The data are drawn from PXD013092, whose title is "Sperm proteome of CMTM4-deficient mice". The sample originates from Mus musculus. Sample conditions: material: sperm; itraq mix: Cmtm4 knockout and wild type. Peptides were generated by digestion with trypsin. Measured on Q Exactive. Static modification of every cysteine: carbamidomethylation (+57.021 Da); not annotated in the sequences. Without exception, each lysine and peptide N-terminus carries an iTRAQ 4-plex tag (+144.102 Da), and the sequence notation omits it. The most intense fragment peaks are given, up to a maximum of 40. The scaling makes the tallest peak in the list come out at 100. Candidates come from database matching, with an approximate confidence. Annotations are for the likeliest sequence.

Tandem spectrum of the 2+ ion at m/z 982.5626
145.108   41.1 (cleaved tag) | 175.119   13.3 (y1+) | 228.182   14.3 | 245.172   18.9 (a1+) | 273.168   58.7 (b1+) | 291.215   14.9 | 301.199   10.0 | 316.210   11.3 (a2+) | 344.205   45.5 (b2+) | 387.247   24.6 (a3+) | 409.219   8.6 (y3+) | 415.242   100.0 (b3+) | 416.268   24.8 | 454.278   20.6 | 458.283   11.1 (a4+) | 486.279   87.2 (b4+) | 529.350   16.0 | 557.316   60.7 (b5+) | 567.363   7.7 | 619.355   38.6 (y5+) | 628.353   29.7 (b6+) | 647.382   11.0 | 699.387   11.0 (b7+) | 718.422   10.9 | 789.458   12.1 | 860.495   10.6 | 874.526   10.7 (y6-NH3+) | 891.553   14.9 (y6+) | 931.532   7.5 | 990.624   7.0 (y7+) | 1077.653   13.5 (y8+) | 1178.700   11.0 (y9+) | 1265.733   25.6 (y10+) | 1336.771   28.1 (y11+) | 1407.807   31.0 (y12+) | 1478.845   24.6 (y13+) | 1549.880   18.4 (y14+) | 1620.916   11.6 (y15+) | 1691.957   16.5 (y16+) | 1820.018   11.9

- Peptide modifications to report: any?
  No, there is none to report.

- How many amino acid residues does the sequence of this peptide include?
  17 amino acid residues.

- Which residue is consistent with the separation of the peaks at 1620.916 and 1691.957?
  gap=71.041; residue=alanine (A); residue mass=71.037

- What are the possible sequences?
  QAAAAAASTSVKPIFSR [0.99]

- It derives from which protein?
  NADH dehydrogenase [ubiquinone] 1 alpha subcomplex subunit 6 (Ndufa6, Q9CQZ5), residues 10 to 26.

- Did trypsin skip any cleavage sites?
  None.